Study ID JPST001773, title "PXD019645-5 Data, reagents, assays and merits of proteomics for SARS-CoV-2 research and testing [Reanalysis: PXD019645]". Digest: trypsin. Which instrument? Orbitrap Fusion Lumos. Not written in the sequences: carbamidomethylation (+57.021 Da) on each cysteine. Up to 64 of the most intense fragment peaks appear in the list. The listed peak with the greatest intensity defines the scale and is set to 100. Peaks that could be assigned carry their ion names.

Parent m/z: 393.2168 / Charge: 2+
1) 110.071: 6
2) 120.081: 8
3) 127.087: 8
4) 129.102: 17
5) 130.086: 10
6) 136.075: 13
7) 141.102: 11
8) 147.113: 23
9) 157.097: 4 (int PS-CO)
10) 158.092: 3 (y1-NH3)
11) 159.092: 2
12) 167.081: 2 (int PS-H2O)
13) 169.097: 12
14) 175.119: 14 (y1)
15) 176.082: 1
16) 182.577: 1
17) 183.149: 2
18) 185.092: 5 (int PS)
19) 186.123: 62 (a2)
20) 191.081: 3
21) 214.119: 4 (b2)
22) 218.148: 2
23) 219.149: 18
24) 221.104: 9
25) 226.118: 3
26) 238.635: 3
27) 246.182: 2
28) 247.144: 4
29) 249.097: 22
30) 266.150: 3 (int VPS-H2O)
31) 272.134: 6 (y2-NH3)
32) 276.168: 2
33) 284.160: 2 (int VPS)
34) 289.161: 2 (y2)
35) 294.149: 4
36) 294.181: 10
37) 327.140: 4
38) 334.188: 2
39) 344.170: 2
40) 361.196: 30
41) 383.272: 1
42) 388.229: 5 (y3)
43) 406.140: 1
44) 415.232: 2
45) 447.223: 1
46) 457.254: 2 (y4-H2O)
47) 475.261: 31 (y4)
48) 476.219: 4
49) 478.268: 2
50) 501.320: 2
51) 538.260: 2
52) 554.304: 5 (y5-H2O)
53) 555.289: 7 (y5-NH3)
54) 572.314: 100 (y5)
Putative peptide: NVPSVNR (confidence 95%)
Modifications: none
Chemical formula: C32H56N12O11
Calculated monoisotopic mass: 784.4192 Da
Bonds covered: 5 of 6
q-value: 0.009
Neutral mass: 784.419 Da